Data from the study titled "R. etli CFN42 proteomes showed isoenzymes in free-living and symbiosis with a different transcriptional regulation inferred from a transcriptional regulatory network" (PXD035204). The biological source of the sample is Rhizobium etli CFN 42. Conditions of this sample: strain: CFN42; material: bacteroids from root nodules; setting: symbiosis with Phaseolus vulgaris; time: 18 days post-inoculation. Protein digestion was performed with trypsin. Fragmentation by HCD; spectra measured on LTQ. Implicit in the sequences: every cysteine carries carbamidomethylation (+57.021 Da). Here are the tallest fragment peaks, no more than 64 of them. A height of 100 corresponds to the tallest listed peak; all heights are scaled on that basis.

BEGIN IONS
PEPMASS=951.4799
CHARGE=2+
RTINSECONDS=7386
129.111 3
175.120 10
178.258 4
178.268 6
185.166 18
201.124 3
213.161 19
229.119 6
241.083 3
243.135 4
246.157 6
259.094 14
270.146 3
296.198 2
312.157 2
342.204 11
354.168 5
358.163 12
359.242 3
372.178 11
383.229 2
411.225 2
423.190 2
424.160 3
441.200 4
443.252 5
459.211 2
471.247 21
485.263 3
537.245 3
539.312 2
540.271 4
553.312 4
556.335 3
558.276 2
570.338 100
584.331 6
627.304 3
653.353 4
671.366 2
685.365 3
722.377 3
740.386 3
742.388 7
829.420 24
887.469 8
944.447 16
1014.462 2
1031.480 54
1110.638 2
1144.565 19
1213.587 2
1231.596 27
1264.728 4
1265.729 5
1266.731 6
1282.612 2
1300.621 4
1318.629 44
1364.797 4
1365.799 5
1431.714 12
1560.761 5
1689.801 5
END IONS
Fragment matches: 175.120 [y1]; 185.166 [a2]; 201.124 [int LS]; 213.161 [b2]; 229.119 [int VE]; 241.083 [int EE-H2O]; 243.135 [int EL]; 246.157 [y2]; 259.094 [int EE]; 342.204 [b3]; 354.168 [int EEL-H2O]; 358.163 [int VEE]; 359.242 [y3]; 372.178 [int EEL]; 443.252 [a4]; 459.211 [int EELS]; 471.247 [b4]; 553.312 [y5-NH3]; 556.335 [a5]; 570.338 [y5]; 584.331 [b5]; 653.353 [b6-H2O]; 671.366 [b6]; 685.365 [y6]; 740.386 [b7-H2O]; 742.388 [y7]; 829.420 [y8]; 944.447 [y9]; 1014.462 [y10-NH3]; 1031.480 [y10]; 1144.565 [y11]; 1213.587 [y12-H2O]; 1231.596 [y12]; 1300.621 [y13-H2O]; 1318.629 [y13]; 1431.714 [y14]; 1560.761 [y15]; 1689.801 [y16]
Sequences that fit:
1. IVEELSSLSDSGDPNLAR | 0.99
PTMs: none
Formula: C79H132N22O32
Calculated mass: 1900.9378 Da
Error: +3.9 ppm
Cleavages seen: 15 of 17
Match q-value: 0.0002
Protein's organism: Rhizobium etli
Residues the ladder does not order: I1-V2, P14-N15